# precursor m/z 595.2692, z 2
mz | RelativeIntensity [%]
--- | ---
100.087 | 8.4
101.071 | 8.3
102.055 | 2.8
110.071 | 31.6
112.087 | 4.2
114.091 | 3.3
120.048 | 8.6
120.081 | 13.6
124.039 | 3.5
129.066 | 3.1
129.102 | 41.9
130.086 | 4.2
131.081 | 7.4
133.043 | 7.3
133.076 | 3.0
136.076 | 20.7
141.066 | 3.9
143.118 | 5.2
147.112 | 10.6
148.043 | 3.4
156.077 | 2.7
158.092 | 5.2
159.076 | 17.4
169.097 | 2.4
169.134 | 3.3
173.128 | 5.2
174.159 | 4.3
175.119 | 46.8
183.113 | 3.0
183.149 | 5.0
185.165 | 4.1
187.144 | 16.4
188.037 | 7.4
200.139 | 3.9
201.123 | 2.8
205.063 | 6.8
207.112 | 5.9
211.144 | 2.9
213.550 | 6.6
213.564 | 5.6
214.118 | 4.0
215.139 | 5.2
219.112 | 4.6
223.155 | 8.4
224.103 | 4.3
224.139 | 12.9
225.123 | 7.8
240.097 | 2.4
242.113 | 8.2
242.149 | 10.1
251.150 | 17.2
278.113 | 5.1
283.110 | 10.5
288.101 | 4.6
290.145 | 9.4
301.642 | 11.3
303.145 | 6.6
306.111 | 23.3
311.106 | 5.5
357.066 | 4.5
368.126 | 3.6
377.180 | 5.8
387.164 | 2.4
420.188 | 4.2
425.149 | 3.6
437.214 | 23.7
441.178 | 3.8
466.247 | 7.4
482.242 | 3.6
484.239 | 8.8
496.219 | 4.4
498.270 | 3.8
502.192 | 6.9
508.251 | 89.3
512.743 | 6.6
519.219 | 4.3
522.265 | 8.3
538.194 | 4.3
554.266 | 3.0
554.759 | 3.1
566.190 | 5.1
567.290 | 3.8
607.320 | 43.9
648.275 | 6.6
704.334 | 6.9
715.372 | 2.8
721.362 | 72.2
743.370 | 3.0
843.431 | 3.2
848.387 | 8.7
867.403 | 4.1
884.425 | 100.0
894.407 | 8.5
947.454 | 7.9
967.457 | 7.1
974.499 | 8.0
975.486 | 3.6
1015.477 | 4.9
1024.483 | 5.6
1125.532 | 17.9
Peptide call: TGM[+15.9949]YNVAFDR (firm, 99%)
Elemental formula: C51H76N14O17S
Calculated monoisotopic mass: 1188.5234 Da
Error: +0.4 ppm
Share of listed intensity explained: 56%
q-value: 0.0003
Observed mass: 1188.524 Da
Residues whose order the peaks leave open: T1-G2
Fragment ions: y7 (884.425); y4 (508.251); y6 (721.362); y1 (175.119); y5 (607.320); y3 (437.214); b3 (306.111); immonium Y (136.076); b2 (159.076); immonium F (120.081); int M[+15.9949]Y-CO (283.110); y2 (290.145); b3-CH4SO (242.113); a2 (131.081); y8-CH4SO (967.457); y6-NH3 (704.334); int GM[+15.9949] (205.063); int YNV (377.180); y9-CH4SO (1024.483); int M[+15.9949]Y (311.106); y1-NH3 (158.092); a3 (278.113); b5-NH3 (566.190); b3-H2O (288.101); int AF (219.112); b5-CH4SO (519.219); y3-NH3 (420.188); immonium R-NH3 (112.087); y7-NH3 (867.403); int NV (214.118); b2-H2O (141.066); int GM[+15.9949]Y (368.126); int M[+15.9949]YN (425.149)

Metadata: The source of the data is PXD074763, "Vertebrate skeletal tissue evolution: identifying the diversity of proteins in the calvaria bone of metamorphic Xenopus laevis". Organism: Xenopus laevis. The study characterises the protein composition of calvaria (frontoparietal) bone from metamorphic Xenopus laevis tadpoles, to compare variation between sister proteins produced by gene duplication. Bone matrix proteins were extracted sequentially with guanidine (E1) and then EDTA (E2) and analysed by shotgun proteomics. Experimental condition: material: calvaria bone (frontoparietal); time: stage NF60 (metamorphic tadpole). Enzyme: trypsin. Mass spectrometer used: Q Exactive HF-X. Fragments with a clear isotope pattern were recalculated as singly charged ions.